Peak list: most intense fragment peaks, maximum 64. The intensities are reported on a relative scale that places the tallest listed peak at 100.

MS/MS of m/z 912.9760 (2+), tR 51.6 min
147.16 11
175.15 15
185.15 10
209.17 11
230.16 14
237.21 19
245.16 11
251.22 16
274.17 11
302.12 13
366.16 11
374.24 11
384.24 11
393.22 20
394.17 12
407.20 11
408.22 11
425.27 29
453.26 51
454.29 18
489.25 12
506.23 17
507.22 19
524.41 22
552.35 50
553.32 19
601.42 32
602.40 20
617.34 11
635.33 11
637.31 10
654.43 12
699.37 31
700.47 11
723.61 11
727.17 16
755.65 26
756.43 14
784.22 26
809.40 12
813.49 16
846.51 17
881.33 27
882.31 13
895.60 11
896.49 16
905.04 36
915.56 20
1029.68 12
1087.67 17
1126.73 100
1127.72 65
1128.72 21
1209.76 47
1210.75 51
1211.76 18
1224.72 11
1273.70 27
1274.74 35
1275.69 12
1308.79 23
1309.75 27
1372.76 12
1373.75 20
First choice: TTIHVM(+15.99)PDTPDILLSR [confident]
Calculated mass: 1823.9451 Da
Mass error: -4.2 ppm
Share of listed intensity explained: 43%
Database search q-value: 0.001
Protein: Nebulin (NEB, P20929)
Protein positions: 1758-1773
Species: Homo sapiens
Matched peaks:
147.16 11 unassigned
175.15 15 y1 or a2
185.15 10 b2-H2O
209.17 11 unassigned
230.16 14 unassigned
237.21 19 unassigned
245.16 11 y2-NH3
251.22 16 unassigned
274.17 11 unassigned
302.12 13 unassigned
366.16 11 unassigned
374.24 11 unassigned
384.24 11 unassigned
393.22 20 unassigned
394.17 12 unassigned
407.20 11 unassigned
408.22 11 unassigned
425.27 29 a4
453.26 51 b4
454.29 18 b4 iso1
489.25 12 unassigned
506.23 17 unassigned
507.22 19 unassigned
524.41 22 a5
552.35 50 b5
553.32 19 b5 iso1
601.42 32 y5
602.40 20 unassigned
617.34 11 unassigned
635.33 11 unassigned
637.31 10 y11(2+)
654.43 12 unassigned
699.37 31 b6
700.47 11 b6 iso1
723.61 11 unassigned
727.17 16 unassigned
755.65 26 y13(2+)
756.43 14 unassigned
784.22 26 unassigned
809.40 12 unassigned
813.49 16 y7
846.51 17 unassigned
881.33 27 unassigned
882.31 13 unassigned
895.60 11 unassigned
896.49 16 unassigned
905.04 36 unassigned
915.56 20 unassigned
1029.68 12 y9
1087.67 17 unassigned
1126.73 100 y10
1127.72 65 y10 iso1
1128.72 21 unassigned
1209.76 47 unassigned
1210.75 51 unassigned
1211.76 18 unassigned
1224.72 11 b11
1273.70 27 y11
1274.74 35 unassigned
1275.69 12 unassigned
1308.79 23 unassigned
1309.75 27 unassigned
1372.76 12 y12
1373.75 20 unassigned

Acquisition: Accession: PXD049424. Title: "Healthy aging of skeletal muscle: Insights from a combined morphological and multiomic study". The sample comes from Homo sapiens. Conditions of this sample: material: skeletal muscle biopsy; clinical group: healthy (no neuromuscular disorder); extract: whole tissue protein lysate, tryptic digest. Proteolysis was carried out with trypsin. Which instrument and fragmentation? Orbitrap Fusion Lumos and HCD. Fragments were measured at unit resolution, so match them within 0.5 m/z.